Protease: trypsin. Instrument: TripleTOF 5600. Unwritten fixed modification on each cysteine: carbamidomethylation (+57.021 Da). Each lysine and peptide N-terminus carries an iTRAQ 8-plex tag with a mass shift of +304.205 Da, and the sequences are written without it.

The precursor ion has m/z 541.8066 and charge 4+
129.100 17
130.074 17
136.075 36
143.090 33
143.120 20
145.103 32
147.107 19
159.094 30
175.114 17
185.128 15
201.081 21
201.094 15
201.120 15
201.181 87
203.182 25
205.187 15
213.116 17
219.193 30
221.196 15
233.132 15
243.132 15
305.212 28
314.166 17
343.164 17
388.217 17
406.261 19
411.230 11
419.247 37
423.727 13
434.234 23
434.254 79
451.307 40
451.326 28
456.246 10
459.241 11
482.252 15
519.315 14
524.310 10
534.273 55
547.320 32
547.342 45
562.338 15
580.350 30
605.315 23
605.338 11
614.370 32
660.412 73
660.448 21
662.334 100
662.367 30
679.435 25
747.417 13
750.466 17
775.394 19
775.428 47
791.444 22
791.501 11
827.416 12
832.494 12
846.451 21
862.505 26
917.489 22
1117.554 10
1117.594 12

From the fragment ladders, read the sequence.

Precursor m/z = 541.8066, charge = 4+, neutral mass = 2163.197 Da.

For the y series, read from the C-terminus and start from water plus a proton (19.018):
y1 451.326: +432.308 = K(+304.21)
y2 580.350: +129.024 = E
y3 679.435: +99.085 = V
y4 750.466: +71.031 = A
How far from the last y ion to MH+? 1413.74 = an unresolved gap

b series, N-terminal end first, starting from the mass of a proton (1.007):
b1 419.247: +418.240 = N with the terminal +304.21
b2 534.273: +115.026 = D
b3 605.315: +71.042 = A
b4 662.334: +57.019 = G
b5 775.428: +113.094 = L/I
b6 846.451: +71.023 = A
b7 917.489: +71.038 = A

From b 917.489, y 750.466 and the neutral mass: 497.26 = an unresolved gap

The steps fix NDAGLAA[gap 497.26]AVEK, where a mass stands for residues that they leave open. I and L are not distinguished.

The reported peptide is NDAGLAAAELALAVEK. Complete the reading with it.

The gap of 497.26 is AELAL, calculated 497.285.
Total: 2163.236 Da calculated, 2163.197 Da from the precursor.

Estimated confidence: confident, 99%
Fragment ions:
305.212	cleaved tag
314.166	int AEL
419.247	b1
451.326	y1
534.273	b2
562.338	y2-H2O
580.350	y2
605.315	b3
662.334	b4
679.435	y3
747.417	a5
750.466	y4
775.428	b5
846.451	b6
917.489	b7
1117.594	b9